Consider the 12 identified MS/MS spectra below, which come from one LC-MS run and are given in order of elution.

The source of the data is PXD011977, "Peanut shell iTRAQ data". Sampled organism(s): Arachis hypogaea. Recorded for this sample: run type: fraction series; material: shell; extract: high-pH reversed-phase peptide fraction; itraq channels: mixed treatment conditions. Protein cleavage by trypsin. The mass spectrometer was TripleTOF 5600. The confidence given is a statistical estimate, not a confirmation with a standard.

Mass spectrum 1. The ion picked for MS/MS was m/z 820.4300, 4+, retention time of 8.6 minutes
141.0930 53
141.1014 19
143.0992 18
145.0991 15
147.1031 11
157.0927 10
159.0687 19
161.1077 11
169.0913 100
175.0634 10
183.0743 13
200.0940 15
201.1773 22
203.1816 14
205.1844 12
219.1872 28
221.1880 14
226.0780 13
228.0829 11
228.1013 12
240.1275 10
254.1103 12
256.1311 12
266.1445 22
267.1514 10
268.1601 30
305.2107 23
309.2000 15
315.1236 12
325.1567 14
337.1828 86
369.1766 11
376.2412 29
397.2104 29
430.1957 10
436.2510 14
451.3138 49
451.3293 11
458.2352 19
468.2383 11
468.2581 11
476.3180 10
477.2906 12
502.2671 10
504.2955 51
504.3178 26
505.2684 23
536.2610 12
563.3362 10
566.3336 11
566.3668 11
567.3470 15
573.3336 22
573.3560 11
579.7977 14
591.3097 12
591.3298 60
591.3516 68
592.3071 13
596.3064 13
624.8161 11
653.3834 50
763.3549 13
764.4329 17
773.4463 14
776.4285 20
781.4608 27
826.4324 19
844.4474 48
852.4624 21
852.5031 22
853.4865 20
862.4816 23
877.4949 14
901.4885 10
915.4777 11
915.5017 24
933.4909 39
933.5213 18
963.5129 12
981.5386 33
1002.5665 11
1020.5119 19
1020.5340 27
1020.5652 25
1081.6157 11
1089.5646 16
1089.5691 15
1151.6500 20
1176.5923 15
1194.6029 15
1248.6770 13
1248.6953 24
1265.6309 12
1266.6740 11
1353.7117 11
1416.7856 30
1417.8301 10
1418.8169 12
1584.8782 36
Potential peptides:
* [+304.2054]-AQSPSSASSSASSSPAPAPAPAVEAQSDK[+304.2054] - 0.90
Modified residues: an iTRAQ 8-plex tag on the N-terminus and an iTRAQ 8-plex tag on K29
Explained intensity: 30%
Cleavages seen: 13 of 28
Protein: Dihydrolipoamide acetyltransferase component of pyruvate dehydrogenase complex (Ahy_B09g099147, A0A444XTX5)
Position in protein: 130-158
Order taken from the database: A1-Q2, P4-A7, S12-A16, P17-A18, P19-A20, P21-V23, A25-Q26, S27-D28
Peaks accounted for:
  591.3298 b3
  653.3834 y3
  451.3138 y1
  844.4474 b6-H2O
  933.4909 b7
  1584.8782 y13
  981.5386 y6
  1416.7856 y11
  397.2104 PAVE internal
  1020.5340 b8
  504.3178 b2
  573.3336 b3-H2O
  852.4624 y5
  1089.5646 b9-H2O
  1176.5923 b10-H2O
  1194.6029 b10
  1248.6770 y9
  596.3064 PAVEAQ internal
  963.5129 y6-H2O
  1265.6309 b11
  256.1311 SPA internal
  915.4777 b7-H2O
  563.3362 a3
  430.1957 PSSAS internal
  476.3180 a2

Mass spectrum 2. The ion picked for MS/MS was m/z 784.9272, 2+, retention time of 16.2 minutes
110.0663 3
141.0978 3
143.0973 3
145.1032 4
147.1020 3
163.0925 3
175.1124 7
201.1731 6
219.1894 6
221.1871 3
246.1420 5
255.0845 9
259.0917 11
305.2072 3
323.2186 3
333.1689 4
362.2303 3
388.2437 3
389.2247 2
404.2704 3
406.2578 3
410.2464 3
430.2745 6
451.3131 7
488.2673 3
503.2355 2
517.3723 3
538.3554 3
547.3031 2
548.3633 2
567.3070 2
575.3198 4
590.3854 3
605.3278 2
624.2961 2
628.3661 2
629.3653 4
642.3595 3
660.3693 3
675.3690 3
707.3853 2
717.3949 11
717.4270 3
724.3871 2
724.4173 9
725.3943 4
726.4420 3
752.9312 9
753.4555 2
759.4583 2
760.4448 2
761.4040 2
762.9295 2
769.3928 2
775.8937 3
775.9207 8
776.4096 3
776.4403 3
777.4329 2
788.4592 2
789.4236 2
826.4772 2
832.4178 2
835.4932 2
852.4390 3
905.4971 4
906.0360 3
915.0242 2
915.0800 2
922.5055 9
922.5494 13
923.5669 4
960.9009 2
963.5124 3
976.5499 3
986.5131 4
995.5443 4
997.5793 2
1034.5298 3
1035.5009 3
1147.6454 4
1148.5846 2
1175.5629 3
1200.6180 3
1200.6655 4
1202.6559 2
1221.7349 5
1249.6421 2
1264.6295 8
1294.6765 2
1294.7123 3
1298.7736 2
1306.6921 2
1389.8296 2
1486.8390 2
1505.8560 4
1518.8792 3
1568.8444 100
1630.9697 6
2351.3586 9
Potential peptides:
* [+304.2054]-TIAM[+15.9949]DGTEGVVR - 0.90
Modified residues: an iTRAQ 8-plex tag on the N-terminus and oxidation on M4
Explained intensity: 9%
Cleavages seen: 6 of 11
Order taken from the database: I2-A3, T7-E8, G9-R12
Peaks accounted for:
  717.3949 y7
  775.9207 prec-H2O²⁺
  430.2745 y4
  590.3854 b3
  776.4096 prec-NH3²⁺
  852.4390 b5
  642.3595 y6-H2O
  406.2578 b1
  660.3693 y6
  832.4178 y8

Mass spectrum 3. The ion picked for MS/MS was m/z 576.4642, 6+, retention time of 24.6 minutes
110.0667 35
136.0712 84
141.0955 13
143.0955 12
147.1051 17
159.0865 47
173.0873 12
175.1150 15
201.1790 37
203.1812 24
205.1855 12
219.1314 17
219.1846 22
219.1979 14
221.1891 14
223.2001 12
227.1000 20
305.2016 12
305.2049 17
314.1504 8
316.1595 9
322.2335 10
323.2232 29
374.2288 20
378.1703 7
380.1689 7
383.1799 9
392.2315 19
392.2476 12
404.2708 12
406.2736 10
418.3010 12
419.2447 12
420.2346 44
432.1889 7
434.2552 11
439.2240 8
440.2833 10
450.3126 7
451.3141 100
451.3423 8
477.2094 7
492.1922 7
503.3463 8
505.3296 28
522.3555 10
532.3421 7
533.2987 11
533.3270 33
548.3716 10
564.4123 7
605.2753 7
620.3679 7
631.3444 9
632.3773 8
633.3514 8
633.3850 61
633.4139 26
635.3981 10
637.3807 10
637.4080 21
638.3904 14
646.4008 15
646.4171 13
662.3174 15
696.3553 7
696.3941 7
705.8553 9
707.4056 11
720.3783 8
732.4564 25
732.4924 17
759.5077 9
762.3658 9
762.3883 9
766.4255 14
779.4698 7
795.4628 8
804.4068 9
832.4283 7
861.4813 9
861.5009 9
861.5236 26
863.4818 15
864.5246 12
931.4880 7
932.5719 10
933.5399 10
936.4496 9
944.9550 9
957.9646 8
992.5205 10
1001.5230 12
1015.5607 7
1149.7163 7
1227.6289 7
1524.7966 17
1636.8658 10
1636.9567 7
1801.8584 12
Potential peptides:
* [+304.2054]-IGGTNHSHATQDLYDSIAAGNYPEWK[+304.2054] - 0.90
Modified residues: an iTRAQ 8-plex tag on the N-terminus and an iTRAQ 8-plex tag on K26
Explained intensity: 18%
Cleavages seen: 10 of 25
Protein: Catalase (Ahy_A08g037744, A0A445BRP0)
Position in protein: 243-268
Order taken from the database: N5-D12, Y14-D15, S16-Y22
Peaks accounted for:
  451.3141 y1
  633.3850 b4
  637.4080 y2
  863.4818 y4
  766.4255 y3
  418.3010 b1
  1636.8658 b13
  762.3883 b12²⁺
  957.9646 b15²⁺
  696.3553 b11-NH3²⁺
  620.3679 y2-NH3
  532.3421 b3

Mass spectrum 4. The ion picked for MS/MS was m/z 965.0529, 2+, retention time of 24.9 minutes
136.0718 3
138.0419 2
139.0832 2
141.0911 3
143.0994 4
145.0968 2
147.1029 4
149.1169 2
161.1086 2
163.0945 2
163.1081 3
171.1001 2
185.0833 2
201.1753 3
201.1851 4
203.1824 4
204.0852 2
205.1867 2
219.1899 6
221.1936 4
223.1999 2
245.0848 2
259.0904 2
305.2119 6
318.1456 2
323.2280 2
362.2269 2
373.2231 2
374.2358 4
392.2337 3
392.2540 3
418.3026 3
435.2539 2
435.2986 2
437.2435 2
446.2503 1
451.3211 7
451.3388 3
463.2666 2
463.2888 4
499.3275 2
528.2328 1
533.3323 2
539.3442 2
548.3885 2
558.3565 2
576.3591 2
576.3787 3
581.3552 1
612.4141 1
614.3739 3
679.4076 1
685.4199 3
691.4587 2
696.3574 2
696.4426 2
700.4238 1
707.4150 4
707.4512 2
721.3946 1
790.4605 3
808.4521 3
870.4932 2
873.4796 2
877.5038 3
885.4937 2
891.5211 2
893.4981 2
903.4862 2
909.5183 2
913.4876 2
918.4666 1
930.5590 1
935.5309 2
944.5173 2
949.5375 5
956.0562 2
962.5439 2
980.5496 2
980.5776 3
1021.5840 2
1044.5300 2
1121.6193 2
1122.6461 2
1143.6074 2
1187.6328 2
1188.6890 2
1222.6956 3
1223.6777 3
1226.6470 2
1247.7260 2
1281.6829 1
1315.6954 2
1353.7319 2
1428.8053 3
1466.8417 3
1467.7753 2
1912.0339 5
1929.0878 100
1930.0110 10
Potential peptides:
* [+304.2054]-SALMTTAYTAYK[+304.2054] - 0.90
Modified residues: an iTRAQ 8-plex tag on the N-terminus and an iTRAQ 8-plex tag on K12
Explained intensity: 17%
Cleavages seen: 11 of 11
Order taken from the database: none
Peaks accounted for:
  451.3211 y1
  305.2119 tag ion
  949.5375 y5
  463.2888 b2
  707.4150 b4
  685.4199 y3
  808.4521 b5
  614.3739 y2
  392.2540 b1
  790.4605 b5-H2O
  1143.6074 b8
  1353.7319 y9
  909.5183 b6
  962.5439 b7-H2O
  1226.6470 b9-H2O
  980.5496 b7
  1121.6193 y7
  1315.6954 b10
  576.3591 b3
  558.3565 b3-H2O

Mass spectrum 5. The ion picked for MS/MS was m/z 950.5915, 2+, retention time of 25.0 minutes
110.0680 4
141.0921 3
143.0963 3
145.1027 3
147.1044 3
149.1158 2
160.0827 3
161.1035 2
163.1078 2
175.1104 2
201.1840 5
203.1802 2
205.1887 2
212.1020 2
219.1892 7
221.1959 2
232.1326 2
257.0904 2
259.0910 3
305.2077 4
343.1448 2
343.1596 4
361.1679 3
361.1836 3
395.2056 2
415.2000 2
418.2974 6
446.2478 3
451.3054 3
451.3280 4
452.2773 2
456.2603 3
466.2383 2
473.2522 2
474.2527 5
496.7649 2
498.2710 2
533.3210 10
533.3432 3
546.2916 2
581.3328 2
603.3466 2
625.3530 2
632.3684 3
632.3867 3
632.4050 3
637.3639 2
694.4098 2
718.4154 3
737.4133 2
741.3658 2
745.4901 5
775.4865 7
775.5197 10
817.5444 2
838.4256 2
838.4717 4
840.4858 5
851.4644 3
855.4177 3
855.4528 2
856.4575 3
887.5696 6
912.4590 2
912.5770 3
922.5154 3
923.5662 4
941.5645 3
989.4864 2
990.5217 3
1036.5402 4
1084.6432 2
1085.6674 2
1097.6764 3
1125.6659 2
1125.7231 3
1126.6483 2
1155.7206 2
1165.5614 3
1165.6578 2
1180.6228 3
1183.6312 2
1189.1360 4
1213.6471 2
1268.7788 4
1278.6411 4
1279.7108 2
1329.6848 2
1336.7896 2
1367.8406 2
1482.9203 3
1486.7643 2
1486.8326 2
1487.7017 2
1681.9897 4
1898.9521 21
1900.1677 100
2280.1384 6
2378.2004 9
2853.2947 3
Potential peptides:
* [+304.2054]-LDVLAATHPNLK[+304.2054] - 0.90
Modified residues: an iTRAQ 8-plex tag on the N-terminus and an iTRAQ 8-plex tag on K12
Explained intensity: 10%
Cleavages seen: 6 of 11
Protein: NADH-cytochrome b5 reductase (Ahy_B10g100658, A0A444WXE2)
Position in protein: 245-256
Order taken from the database: A6-H8, P9-K12
Peaks accounted for:
  533.3210 b2
  775.4865 y4
  418.2974 b1
  745.4901 b4
  1268.7788 y9
  632.3867 b3
  941.5645 prec-H2O²⁺
  1367.8406 y10
  1125.6659 b8
  1084.6432 y7

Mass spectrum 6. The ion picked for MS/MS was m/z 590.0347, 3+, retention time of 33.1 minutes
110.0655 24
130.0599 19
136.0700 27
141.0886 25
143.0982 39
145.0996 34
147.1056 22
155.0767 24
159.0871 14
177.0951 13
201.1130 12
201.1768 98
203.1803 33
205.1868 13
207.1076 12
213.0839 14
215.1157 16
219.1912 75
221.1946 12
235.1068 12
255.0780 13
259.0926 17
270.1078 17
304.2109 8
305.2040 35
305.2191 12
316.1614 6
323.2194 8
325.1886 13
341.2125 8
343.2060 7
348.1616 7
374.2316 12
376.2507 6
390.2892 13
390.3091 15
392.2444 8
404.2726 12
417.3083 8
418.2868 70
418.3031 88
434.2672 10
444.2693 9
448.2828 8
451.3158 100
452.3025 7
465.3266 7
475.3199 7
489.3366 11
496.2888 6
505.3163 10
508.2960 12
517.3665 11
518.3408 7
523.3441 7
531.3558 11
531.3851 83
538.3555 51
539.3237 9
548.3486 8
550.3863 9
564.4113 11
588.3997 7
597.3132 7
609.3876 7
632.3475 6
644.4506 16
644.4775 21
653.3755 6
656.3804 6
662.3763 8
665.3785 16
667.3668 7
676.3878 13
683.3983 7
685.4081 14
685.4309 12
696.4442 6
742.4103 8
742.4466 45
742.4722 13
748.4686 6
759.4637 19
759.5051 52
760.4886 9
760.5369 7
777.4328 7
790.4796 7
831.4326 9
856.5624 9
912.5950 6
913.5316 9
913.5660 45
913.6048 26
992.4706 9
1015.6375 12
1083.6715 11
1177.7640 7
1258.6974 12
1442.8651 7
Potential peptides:
* [+304.2054]-IIIDPGIGFSK[+304.2054] - 0.99
Modified residues: an iTRAQ 8-plex tag on the N-terminus and an iTRAQ 8-plex tag on K11
Explained intensity: 31%
Cleavages seen: 10 of 10
Order taken from the database: none
Peaks accounted for:
  451.3158 y1
  418.3031 b1
  531.3851 b2
  759.5051 b4
  538.3555 y2
  742.4466 y4
  913.5660 b6
  644.4775 b3
  390.3091 a1
  685.4081 y3
  325.1886 PGIG internal
  1083.6715 b8
  505.3163 y7²⁺
  856.5624 b5
  496.2888 y7-H2O²⁺

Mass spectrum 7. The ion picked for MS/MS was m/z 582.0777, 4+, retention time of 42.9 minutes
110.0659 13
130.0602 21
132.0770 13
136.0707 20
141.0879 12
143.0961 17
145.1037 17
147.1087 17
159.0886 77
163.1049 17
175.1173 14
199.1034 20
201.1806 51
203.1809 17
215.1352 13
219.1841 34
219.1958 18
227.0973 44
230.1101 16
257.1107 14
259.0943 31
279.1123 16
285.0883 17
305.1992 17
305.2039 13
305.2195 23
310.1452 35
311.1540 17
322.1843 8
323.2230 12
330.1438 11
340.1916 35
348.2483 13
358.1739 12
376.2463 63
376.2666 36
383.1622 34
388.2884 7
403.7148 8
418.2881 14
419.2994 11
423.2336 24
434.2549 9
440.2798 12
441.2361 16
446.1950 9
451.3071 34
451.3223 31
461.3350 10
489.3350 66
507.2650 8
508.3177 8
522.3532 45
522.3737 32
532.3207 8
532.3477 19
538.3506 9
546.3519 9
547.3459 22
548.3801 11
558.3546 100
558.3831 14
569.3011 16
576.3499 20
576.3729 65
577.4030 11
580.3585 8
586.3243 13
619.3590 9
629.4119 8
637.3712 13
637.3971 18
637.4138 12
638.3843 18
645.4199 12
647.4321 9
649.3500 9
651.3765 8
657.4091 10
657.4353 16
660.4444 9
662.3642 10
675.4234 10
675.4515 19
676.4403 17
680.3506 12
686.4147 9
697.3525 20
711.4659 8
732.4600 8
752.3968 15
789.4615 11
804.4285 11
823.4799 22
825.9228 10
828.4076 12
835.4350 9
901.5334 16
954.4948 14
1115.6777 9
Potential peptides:
* [+304.2054]-ALSVPELTQQMWDAK[+304.2054] - 0.99
Modified residues: an iTRAQ 8-plex tag on the N-terminus and an iTRAQ 8-plex tag on K15
Explained intensity: 28%
Cleavages seen: 10 of 14
Protein: Tubulin beta chain (Ahy_B02g060954, A0A445AJN6)
Position in protein: 283-297
Order taken from the database: P5-E6, L7-T8, M11-W12
Peaks accounted for:
  558.3546 b3-H2O
  489.3350 b2
  576.3729 b3
  376.2463 b1
  522.3532 y2
  451.3223 y1
  697.3525 PELTQQ internal
  901.5334 b6
  657.4353 b4-H2O
  441.2361 PELT internal
  954.4948 y5
  637.3712 y3
  348.2483 a1
  548.3801 a3
  461.3350 a2
  675.4234 b4
  825.9228 y11²⁺
  647.4321 a4
  1115.6777 b8
  403.7148 y4-NH3²⁺

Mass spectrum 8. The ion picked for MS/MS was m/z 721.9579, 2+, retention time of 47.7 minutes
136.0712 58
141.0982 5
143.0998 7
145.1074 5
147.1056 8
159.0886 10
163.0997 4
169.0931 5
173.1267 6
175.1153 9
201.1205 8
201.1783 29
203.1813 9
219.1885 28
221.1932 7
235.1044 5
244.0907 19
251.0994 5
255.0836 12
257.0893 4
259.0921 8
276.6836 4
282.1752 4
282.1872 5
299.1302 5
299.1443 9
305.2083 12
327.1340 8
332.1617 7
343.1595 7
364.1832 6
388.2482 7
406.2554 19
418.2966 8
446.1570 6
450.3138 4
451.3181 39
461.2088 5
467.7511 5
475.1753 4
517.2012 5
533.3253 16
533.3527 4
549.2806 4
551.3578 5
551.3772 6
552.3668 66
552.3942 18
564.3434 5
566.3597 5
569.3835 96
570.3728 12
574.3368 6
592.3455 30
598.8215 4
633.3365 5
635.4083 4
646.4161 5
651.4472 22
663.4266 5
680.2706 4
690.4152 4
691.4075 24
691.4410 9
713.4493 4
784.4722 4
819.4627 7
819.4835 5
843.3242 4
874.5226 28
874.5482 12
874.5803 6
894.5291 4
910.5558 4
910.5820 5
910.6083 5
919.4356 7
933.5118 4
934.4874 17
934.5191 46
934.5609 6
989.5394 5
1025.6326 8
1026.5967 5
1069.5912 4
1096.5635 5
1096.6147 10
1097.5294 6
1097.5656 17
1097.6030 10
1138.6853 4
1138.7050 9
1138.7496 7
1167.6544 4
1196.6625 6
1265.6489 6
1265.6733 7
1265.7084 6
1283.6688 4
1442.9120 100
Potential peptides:
* [+304.2054]-LDILDPALLR - 0.90
Modified residues: an iTRAQ 8-plex tag on the N-terminus
Explained intensity: 14%
Cleavages seen: 4 of 9
Order taken from the database: L4-D5, P6-R10
Peaks accounted for:
  569.3835 y5
  874.5226 b5
  533.3253 b2
  418.2966 b1
  646.4161 b3
  910.5820 y8
  713.4493 prec-NH3²⁺
  276.6836 y5-NH3²⁺

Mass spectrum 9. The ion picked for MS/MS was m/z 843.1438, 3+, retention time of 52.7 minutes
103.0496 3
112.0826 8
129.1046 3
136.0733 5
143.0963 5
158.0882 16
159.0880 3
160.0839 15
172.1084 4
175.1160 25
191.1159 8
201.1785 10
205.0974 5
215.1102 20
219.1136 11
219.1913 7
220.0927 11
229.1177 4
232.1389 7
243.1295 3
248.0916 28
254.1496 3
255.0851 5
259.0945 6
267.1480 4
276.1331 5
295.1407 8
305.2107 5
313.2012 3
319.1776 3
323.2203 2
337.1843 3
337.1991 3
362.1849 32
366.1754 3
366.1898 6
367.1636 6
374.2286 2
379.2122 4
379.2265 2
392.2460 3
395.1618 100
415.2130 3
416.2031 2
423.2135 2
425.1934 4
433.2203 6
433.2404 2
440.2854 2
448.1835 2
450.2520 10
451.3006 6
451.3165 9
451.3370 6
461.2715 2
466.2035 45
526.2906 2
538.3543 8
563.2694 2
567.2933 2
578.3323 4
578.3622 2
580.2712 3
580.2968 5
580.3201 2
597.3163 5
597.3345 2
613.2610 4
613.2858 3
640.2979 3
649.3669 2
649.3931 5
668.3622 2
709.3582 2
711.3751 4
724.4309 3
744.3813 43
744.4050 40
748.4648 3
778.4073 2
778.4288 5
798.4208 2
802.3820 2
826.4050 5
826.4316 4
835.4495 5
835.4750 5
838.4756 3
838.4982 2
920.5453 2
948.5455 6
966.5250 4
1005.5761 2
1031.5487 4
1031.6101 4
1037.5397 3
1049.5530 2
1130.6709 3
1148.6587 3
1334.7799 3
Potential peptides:
* [+304.2054]-SSVAEGLTVEGILENWSK[+304.2054] - 0.90
Modified residues: an iTRAQ 8-plex tag on the N-terminus and an iTRAQ 8-plex tag on K18
Explained intensity: 9%
Cleavages seen: 11 of 17
Order taken from the database: S2-A4, T8-V9, E10-G11, I12-E14
Peaks accounted for:
  451.3165 y1
  538.3543 y2
  948.5455 b7
  835.4495 b6
  649.3931 b4
  778.4288 b5
  966.5250 y15-H2O²⁺
  1031.5487 b8-H2O
  724.4309 y3
  1148.6587 b9
  838.4756 y4
  392.2460 b1
  461.2715 b2-H2O
  597.3345 y7²⁺
  920.5453 a7

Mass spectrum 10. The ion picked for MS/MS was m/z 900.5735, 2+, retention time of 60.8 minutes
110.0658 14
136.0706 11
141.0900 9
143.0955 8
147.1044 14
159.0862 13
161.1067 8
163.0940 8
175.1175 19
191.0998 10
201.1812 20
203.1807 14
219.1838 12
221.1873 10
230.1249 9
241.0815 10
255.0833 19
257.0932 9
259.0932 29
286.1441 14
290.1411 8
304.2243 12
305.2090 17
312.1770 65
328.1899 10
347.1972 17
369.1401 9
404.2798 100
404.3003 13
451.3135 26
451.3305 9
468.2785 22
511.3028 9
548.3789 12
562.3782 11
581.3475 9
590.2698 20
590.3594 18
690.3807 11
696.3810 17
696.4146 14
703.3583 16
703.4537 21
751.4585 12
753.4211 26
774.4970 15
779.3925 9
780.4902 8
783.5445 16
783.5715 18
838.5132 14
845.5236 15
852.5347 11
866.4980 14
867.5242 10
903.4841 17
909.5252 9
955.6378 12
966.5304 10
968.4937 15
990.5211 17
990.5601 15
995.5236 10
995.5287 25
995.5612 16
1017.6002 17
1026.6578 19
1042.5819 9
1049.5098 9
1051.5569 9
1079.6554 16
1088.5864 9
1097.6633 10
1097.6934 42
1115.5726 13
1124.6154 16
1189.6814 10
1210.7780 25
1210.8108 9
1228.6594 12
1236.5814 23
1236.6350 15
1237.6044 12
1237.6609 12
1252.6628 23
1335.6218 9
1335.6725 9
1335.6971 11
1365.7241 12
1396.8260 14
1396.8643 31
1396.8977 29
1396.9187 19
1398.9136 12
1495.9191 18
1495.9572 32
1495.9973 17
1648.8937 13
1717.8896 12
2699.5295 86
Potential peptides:
* [+304.2054]-VWIAAGDIILVGLR - 0.90
Modified residues: an iTRAQ 8-plex tag on the N-terminus
Explained intensity: 14%
Cleavages seen: 6 of 13
Order taken from the database: G6-D7, I8-L13
Peaks accounted for:
  404.2798 b1
  703.4537 b3
  175.1175 y1
  590.3594 b2
  783.5445 y7
  1079.6554 y11-H2O
  845.5236 b5
  1396.8260 y13
  1097.6633 y11
Another precursor seems to contribute: [+304.2054]-YLDGLEEQLVDMSSLLYDHR/3 at m/z 900.81, with y2 312.1770, y4 590.2698, b3 696.3810, b6 995.5287, b9 1365.7241

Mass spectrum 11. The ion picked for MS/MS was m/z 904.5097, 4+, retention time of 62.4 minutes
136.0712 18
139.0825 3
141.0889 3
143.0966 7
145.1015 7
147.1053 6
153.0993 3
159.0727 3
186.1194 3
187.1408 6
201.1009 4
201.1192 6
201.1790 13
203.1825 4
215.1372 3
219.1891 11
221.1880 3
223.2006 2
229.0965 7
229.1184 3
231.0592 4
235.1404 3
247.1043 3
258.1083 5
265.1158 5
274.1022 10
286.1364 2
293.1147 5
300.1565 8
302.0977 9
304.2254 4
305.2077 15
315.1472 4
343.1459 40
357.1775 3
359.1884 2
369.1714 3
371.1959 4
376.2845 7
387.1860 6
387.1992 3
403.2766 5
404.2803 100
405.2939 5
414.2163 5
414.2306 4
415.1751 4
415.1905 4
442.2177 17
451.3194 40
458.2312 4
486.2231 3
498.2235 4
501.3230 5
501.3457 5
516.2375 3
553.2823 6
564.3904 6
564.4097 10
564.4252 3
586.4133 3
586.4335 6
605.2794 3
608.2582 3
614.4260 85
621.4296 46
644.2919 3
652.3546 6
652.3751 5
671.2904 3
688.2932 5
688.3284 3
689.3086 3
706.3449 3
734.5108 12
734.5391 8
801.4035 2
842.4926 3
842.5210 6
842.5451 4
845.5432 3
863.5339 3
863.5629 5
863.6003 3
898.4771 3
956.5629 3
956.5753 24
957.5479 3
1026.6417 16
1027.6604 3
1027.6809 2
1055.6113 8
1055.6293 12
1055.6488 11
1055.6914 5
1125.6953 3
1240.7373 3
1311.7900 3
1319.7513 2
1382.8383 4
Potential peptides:
* [+304.2054]-VPIPMNVYTIDDALSADIAADVYEIGIK[+304.2054] - 0.90
Modified residues: an iTRAQ 8-plex tag on the N-terminus and an iTRAQ 8-plex tag on K28
Explained intensity: 55%
Cleavages seen: 15 of 27
Order taken from the database: P4-M5, Y8-T9, I10-A20
Peaks accounted for:
  404.2803 b1
  614.4260 b3
  621.4296 y3
  451.3194 y1
  343.1459 PMN internal
  442.2177 PMNV internal
  1026.6417 y6
  1055.6293 b7
  734.5108 y4
  564.4097 y2
  300.1565 DAL internal
  376.2845 a1
  553.2823 PIPMN internal
  586.4335 a3
  652.3546 PIPMNV internal
  842.5210 b5
  293.1147 YE internal
  501.3457 b2
  863.5629 y5
  371.1959 ADIA internal
  1240.7373 y8
  845.5432 y5-H2O
  229.1184 ID internal
  956.5629 b6
  1125.6953 y7
  605.2794 PMNVY internal
  1319.7513 b9

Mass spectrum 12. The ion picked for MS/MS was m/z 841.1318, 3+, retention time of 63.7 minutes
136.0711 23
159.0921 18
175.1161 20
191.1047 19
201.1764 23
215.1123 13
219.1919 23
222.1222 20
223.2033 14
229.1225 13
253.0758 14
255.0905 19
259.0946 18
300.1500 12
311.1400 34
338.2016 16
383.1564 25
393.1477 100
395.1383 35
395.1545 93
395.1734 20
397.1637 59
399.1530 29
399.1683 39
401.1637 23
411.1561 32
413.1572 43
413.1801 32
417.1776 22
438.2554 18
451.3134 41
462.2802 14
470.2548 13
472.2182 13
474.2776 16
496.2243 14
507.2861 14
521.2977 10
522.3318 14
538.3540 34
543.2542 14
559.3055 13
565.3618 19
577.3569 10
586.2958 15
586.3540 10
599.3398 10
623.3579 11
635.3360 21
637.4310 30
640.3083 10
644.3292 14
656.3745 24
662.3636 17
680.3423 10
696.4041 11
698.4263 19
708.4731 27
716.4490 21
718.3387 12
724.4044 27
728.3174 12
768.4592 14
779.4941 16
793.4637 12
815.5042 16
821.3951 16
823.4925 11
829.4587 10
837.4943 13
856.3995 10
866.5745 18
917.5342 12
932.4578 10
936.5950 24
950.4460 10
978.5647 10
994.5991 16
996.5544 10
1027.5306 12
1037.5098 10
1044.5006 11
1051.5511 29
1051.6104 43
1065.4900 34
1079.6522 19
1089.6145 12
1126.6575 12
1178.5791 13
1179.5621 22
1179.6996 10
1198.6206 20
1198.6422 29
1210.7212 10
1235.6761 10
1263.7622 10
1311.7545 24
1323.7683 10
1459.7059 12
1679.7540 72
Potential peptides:
* [+304.2054]-GASGFLVDFLMGGVSAAVSK[+304.2054] - 0.90
Modified residues: an iTRAQ 8-plex tag on the N-terminus and an iTRAQ 8-plex tag on K20
Explained intensity: 14%
Cleavages seen: 10 of 19
Order taken from the database: G1-F5, V7-F9, G12-S15
Peaks accounted for:
  451.3134 y1
  538.3540 y2
  637.4310 y3
  1198.6422 b9
  708.4731 y4
  724.4044 b5
  1311.7545 b10
  1079.6522 y9
  779.4941 y5
  559.3055 b4-H2O
  837.4943 b6
  696.4041 a5
  1323.7683 y11